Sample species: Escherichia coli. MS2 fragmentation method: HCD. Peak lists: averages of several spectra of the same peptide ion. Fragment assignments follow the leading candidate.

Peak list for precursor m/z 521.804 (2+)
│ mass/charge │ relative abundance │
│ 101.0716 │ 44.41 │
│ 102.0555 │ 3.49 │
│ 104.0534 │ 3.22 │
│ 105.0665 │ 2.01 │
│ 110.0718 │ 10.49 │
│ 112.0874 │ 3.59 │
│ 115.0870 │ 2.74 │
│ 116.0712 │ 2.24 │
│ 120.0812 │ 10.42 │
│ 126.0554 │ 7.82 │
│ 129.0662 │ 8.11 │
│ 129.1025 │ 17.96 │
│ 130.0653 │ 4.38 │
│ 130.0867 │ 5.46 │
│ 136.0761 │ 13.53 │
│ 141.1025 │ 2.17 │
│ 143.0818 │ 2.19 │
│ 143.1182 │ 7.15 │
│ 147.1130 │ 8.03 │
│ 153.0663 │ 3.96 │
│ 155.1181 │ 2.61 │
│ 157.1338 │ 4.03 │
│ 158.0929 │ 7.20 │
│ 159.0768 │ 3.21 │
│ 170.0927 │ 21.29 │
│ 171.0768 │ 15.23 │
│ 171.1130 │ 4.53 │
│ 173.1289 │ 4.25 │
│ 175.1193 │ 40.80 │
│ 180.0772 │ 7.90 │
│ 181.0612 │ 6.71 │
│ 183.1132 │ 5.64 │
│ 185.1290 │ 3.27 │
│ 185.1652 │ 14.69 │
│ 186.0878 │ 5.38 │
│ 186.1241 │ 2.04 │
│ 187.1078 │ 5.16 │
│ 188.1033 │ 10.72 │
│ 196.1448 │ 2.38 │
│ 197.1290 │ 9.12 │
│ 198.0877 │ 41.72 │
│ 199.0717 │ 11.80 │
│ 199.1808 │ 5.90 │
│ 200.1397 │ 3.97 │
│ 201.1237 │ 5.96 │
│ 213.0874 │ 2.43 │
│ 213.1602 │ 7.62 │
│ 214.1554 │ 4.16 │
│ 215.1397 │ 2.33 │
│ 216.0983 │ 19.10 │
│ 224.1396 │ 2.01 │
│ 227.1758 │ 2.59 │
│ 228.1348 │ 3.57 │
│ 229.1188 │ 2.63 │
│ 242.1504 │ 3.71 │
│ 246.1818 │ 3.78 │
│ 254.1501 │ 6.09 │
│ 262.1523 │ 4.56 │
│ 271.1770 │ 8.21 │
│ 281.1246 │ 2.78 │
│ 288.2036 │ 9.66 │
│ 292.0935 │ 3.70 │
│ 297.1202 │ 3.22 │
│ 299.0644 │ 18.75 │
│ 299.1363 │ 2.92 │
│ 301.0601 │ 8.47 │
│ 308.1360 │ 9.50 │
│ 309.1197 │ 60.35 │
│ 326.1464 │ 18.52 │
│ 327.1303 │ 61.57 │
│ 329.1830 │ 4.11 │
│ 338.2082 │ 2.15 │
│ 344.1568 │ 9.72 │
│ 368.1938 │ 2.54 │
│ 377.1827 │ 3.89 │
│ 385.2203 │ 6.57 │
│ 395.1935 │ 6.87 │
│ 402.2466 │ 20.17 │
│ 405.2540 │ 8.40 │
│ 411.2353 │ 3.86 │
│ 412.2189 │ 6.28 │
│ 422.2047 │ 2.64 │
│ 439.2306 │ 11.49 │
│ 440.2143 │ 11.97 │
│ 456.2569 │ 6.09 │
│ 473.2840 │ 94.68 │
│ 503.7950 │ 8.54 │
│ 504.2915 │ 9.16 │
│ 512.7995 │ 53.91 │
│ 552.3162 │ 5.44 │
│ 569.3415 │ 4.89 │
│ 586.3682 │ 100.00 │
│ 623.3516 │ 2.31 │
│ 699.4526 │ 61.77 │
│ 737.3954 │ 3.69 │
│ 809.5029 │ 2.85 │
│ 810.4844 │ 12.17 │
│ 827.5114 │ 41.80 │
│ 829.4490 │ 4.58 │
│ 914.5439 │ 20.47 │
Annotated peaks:
101.0716: a(1)
112.0874: Imm-R-NH3
157.1338: internal-LA-CO
158.0929: y(1)-NH3
175.1193: y(1)
185.1290: internal-LA
186.0878: internal-AN
188.1033: a(2)
198.0877: b(2)-H2O
199.0717: b(2)-NH3
199.1808: internal-LL-CO
200.1397: internal-NL-CO
214.1554: internal-QL-CO
216.0983: b(2)
227.1758: internal-LL
228.1348: internal-NL
242.1504: internal-QL
271.1770: y(2)-NH3
288.2036: y(2)
326.1464: b(3)-H2O
327.1303: b(3)-NH3
329.1830: internal-SQL
344.1568: b(3)
385.2203: y(3)-NH3
402.2466: y(3)
439.2306: b(4)-H2O
440.2143: b(4)-NH3
456.2569: y(4)-NH3
473.2840: y(4)
512.7995: parent-H2O 2+
552.3162: b(5)-H2O
569.3415: y(5)-NH3
586.3682: y(5)
623.3516: b(6)-H2O
699.4526: y(6)
737.3954: b(7)-H2O
810.4844: y(7)-NH3
827.5114: y(7)
914.5439: y(8)
Candidate: QSQLLANLR
Probability correct: 99%
Molecular formula: C44H79N15O14
Residues whose order the peaks leave open: none